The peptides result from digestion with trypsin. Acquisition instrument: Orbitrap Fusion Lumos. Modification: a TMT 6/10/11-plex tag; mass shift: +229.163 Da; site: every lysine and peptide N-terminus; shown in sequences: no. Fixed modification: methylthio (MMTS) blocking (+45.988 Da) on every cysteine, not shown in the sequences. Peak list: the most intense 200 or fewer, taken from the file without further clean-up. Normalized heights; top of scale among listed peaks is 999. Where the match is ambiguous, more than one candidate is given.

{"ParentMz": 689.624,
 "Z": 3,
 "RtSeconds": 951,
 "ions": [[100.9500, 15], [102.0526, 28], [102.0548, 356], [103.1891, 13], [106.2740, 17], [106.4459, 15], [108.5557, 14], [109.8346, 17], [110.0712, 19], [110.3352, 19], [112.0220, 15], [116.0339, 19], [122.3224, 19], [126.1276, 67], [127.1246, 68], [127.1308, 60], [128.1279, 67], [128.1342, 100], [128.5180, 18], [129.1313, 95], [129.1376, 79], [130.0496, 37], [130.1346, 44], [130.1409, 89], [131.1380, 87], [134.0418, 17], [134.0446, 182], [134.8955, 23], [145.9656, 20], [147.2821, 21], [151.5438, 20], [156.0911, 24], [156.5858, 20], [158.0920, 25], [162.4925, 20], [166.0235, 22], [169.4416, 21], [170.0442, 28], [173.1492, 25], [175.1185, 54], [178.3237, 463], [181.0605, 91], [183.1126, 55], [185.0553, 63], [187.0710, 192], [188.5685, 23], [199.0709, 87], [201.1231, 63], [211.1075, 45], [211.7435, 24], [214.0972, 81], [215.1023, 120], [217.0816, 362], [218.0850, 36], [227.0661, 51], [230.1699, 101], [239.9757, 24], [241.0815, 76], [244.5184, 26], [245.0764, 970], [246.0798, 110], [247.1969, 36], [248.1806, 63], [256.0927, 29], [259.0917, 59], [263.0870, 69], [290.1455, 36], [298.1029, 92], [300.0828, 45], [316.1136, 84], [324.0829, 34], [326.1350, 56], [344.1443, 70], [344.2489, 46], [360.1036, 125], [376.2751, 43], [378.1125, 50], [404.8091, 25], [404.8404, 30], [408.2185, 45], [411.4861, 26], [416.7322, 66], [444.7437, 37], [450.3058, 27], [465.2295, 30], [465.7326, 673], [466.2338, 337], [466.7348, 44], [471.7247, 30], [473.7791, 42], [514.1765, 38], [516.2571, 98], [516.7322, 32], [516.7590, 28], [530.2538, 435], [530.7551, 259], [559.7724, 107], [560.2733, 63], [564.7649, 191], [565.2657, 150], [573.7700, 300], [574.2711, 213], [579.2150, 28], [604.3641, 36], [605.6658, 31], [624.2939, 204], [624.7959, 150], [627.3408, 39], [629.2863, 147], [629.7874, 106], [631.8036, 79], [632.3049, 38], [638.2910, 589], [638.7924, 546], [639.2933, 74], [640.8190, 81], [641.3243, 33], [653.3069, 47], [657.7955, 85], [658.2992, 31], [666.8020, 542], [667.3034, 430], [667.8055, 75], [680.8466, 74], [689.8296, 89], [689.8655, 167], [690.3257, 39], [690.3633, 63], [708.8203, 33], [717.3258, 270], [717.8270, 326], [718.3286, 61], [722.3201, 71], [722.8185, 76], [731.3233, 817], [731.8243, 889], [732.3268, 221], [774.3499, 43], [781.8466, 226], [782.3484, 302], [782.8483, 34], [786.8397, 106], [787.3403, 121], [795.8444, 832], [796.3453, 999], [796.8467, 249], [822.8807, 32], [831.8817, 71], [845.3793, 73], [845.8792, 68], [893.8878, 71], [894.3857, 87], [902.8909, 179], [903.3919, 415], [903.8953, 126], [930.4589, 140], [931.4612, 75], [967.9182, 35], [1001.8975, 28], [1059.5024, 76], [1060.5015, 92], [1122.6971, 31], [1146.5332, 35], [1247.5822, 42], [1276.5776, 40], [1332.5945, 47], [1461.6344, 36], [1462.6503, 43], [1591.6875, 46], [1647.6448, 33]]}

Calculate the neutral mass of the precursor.
2065.850 Da, from (m/z − 1.00728) × 3.

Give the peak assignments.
{"134.0446": "y1", "263.0870": "y2", "378.1125": "y3", "408.2185": "b8++", "930.4589": "b9", "465.7326": "b9++", "1059.5024": "b10", "530.2538": "b10++", "1146.5332": "b11", "573.7700": "b11++", "638.2910": "b12++", "1332.5945": "b13", "666.8020": "b13++", "1461.6344": "b14", "731.3233": "b14++", "795.8444": "b15++", "845.3793": "b16++", "902.8909": "b17++", "116.0339": "y1-H2O", "245.0764": "y2-H2O", "360.1036": "y3-H2O", "627.3408": "b5-NH3", "564.7649": "b11-H2O++", "629.2863": "b12-H2O++", "657.7955": "b13-H2O++", "722.3201": "b14-H2O++", "786.8397": "b15-H2O++", "893.8878": "b17-H2O++", "894.3857": "b17-NH3++", "187.0710": "int(EG)", "199.0709": "int(ES-H2O)", "215.1023": "int(VD)", "217.0816": "int(ES)", "241.0815": "int(EE-H2O)", "259.0917": "int(EE)", "298.1029": "int(EGE-H2O)", "316.1136": "int(EGE)", "326.1350": "int(EVD-H2O)", "344.1443": "int(EVD)", "102.0548": "imm(E)", "230.1699": "intact tag", "126.1276": "reporter", "127.1246": "reporter", "127.1308": "reporter", "128.1279": "reporter", "128.1342": "reporter", "129.1313": "reporter", "129.1376": "reporter", "130.1346": "reporter", "130.1409": "reporter", "131.1380": "reporter", "218.0850": "int(ES) isotope", "246.0798": "y2-H2O isotope", "466.2338": "b9++ isotope", "466.7348": "b9++ 2nd isotope", "530.7551": "b10++ isotope", "565.2657": "b11-H2O++ isotope", "574.2711": "b11++ isotope", "629.7874": "b12-H2O++ isotope", "638.7924": "b12++ isotope", "639.2933": "b12++ 2nd isotope", "658.2992": "b13-H2O++ isotope", "667.3034": "b13++ isotope", "667.8055": "b13++ 2nd isotope", "722.8185": "b14-H2O++ isotope", "731.8243": "b14++ isotope", "732.3268": "b14++ 2nd isotope", "787.3403": "b15-H2O++ isotope", "796.3453": "b15++ isotope", "796.8467": "b15++ 2nd isotope", "845.8792": "b16++ isotope", "931.4612": "b9 isotope", "1060.5015": "b10 isotope", "1462.6503": "b14 isotope"}

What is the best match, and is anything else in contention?
1. RGGGSGGGDESEGEEVDED 99%

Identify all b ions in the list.
b8, b9, b10, b11, b12, b13, b14, b15, b16 and b17.

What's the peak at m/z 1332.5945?
The ion at m/z 1332.5945 is b13, corresponding to the first 13 residues (RGGGSGGGDESEG), charge 1+.